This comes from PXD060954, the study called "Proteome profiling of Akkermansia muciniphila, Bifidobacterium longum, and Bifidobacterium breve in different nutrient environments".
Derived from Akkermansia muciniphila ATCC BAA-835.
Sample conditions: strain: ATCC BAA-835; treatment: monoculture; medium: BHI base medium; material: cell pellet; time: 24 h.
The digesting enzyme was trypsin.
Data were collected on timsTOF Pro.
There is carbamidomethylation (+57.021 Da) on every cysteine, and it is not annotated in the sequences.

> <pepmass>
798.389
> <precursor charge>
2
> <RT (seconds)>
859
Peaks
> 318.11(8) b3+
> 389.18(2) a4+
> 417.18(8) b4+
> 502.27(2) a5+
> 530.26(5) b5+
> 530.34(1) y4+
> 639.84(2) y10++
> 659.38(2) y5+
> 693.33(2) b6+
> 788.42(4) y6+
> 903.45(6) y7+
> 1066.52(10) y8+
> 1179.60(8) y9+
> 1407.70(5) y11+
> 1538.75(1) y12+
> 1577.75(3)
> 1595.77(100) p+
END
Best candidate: GMEVIYDEENLKR
Probability: 99%
PTMs: none | Calculated monoisotopic mass: 1594.7661 Da | Intensity explained: 98% | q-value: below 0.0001 | Precursor neutral mass: 1594.763 Da